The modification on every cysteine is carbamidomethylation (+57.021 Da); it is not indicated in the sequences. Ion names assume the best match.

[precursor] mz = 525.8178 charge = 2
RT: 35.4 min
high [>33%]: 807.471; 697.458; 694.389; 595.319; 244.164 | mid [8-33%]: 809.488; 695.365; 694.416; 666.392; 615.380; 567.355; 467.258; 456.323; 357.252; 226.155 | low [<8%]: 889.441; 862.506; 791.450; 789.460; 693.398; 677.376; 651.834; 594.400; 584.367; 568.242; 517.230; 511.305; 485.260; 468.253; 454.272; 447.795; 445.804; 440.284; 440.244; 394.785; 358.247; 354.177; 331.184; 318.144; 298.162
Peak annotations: [(244.164, "y2 +PK"), (357.252, "y3 +L"), (456.323, "y4 +V"), (584.367, "y5 +Q"), (697.458, "y6 +L"), (354.177, "b4"), (467.258, "b5 +L"), (595.319, "b6 +Q"), (694.389, "b7 +V"), (807.471, "b8 +L"), (226.155, "y2-H2O"), (567.355, "y5-NH3"), (789.460, "b8-H2O"), (666.392, "a7"), (440.284, "int(VLQV)")]
Best hit: QGS[Dehydrated]VLQVLPK [0.85]
Modified residues: dehydration on S3 | Molecular formula: C48H83N13O13 | Error: -2.2 ppm | Backbone bonds with an ion: 5 of 9 | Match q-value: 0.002 | Organism: Caulobacter vibrioides | Order not fixed by the main ion series: Q1-V4, P9-K10

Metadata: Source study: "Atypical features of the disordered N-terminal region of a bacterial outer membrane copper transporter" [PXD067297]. Species of origin: Caulobacter vibrioides NA1000. Experimental condition: strain: NA1000; medium: PYE. Digestion protease: trypsin. Spectra were acquired on timsTOF Pro.